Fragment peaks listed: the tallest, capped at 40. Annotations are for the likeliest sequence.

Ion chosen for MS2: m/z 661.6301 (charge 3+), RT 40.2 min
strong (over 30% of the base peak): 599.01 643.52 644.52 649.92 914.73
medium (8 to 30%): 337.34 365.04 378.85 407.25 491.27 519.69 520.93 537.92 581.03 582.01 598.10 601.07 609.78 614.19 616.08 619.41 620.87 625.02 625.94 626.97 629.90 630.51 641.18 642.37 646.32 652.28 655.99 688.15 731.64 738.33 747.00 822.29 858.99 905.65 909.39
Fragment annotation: y9 at 909.39, y13 2+ at 614.19, y15 2+ +QH at 747.00, b2 +(tmtpro)-GE at 491.27, b3 +Q at 619.41, b4 2+ +H at 378.85, b5 2+ +G at 407.25, b8 2+ +SSS at 537.92, b10 2+ +GS at 609.78, b16 2+ at 914.73, parent-H2O 3+ at 655.99
Top candidate: (tmtpro)-GEQHGSSSGSSSSYGQH
Match confidence: secure
Next best: -
Modified residues: a TMTpro tag on the N-terminus | Formula: C73[13C]7H120N24[15N]2O33 | Precursor error: -0.1 ppm | Intensity explained: 24% | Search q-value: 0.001 | Source protein: Hornerin (HRNR, Q86YZ3) | Location: 1910-1926 | Protein's organism: Homo sapiens | Specificity: one end was not made by the enzyme | Stretches of unproven order: G1-E2, G9-S10, S11-Q16

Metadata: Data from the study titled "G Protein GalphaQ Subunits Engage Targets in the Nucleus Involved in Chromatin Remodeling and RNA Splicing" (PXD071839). The sample was prepared from Homo sapiens. Biotin labeling (500 µM, 1 h), streptavidin pulldown, on-bead trypsin digestion, TMT10plex labeling, high-pH reversed-phase fractionation into 8 fractions; nano-LC C18 on Orbitrap Fusion with multinotch SPS-MS3; Proteome Discoverer 2.4. Sample details: strain: HEK293A; material: cells; extract: streptavidin pulldown of biotinylated proteins; multiplexed conditions: Galphaq(Q209L)-TurboID, Galphaq(wild type)-TurboID, TurboID-CaaX control. Digestion: trypsin. The peptide ions were fragmented by CID; the mass spectrometer was Orbitrap Fusion. MS2 resolution: low (0.5 m/z tolerance).